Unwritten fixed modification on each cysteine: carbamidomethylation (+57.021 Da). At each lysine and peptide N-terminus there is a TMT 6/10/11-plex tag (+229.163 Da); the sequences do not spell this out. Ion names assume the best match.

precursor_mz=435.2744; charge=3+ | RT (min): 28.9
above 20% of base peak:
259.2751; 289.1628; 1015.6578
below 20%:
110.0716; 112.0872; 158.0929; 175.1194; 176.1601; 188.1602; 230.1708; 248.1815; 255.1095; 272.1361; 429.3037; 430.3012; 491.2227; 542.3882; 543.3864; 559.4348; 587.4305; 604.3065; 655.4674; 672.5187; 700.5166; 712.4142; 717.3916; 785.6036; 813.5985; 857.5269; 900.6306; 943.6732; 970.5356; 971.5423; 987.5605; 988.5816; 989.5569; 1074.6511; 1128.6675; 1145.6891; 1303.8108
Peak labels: {"y2+": 289.1628, "b5+": 1015.6578, "precursor+": 1303.8108, "whole tag": 230.1708, "y2-NH3+": 272.1361, "b2+": 700.5166, "a2+": 672.5187, "y1+": 175.1194, "b1+": 587.4305, "a1+": 559.4348, "b3+": 813.5985, "a3+": 785.6036, "b4+": 900.6306, "y6+": 717.3916, "y4+": 491.2227, "y5+": 604.3065, "y1-NH3+": 158.0929, "immonium R-NH3": 112.0872}
ID: KLISDNR
Assignment confidence: firm
Modified residues: only the fixed ones | Calculated mass: 1302.8025 Da | Share of listed intensity explained: 49% | Bond coverage: 6 of 6 | Measured neutral mass: 1302.801 Da | Residues the ladder does not order: none

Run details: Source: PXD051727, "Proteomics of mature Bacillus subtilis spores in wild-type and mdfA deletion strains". Material from Bacillus subtilis PY79 was analysed. Conditions of this sample: strain: PY79; material: mature spores; extract: high pH reversed-phase peptide fraction; fraction: 6. Protein digestion was performed with trypsin. Data were collected on Orbitrap Fusion.